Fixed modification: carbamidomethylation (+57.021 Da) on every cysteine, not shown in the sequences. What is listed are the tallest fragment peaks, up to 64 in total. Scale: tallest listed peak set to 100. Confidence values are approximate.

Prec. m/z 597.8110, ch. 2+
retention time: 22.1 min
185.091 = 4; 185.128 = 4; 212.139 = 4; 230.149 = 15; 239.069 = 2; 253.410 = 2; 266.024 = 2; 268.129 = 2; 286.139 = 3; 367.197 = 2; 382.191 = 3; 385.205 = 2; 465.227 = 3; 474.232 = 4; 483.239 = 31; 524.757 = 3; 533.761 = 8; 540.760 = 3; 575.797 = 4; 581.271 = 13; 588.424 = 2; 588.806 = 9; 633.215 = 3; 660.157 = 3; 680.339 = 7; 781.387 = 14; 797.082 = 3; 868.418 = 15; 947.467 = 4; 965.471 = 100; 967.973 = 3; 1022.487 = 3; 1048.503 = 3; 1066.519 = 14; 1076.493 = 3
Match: KTPSTVTMSSR
P(correct): 99%
Molecular formula: C48H87N15O18S
Theoretical neutral mass: 1193.6074 Da
Precursor error: +0.0 ppm
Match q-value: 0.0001
Protein match: LEM-like domain-containing protein (CTHT_0059670, G0SET8)
Location: 238-248
Protein's organism: Chaetomium thermophilum
Residues whose order the peaks leave open: T7-R11
Ion assignments: 581.27 is y5, 680.34 is y6, 781.39 is y7, 868.42 is y8, 965.47 is y9, 483.24 is y9^2+, 1066.52 is y10, 533.76 is y10^2+, 230.15 is b2, 382.19 is y7-H2O^2+, 947.47 is y9-H2O, 474.23 is y9-H2O^2+, 1048.50 is y10-H2O, 524.76 is y10-H2O^2+, 212.14 is b2-H2O, 588.81 is precursor-H2O^2+, 185.09 is internal PS, 268.13 is internal TPS-H2O, 286.14 is internal TPS, 385.21 is internal PSTV

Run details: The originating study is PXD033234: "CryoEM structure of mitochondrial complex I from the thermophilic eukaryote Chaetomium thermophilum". The analysed material came from Thermochaetoides thermophila. Purified complex I reduced with TCEP, alkylated with IAA, digested on S-Trap, C18 desalted; nanoLC on 50 cm C18 column, 45 min gradient, Orbitrap Fusion Lumos data-dependent HCD. Sample conditions: material: purified mitochondrial complex I. Proteins were proteolysed with trypsin. Instrument: Orbitrap Fusion Lumos, HCD.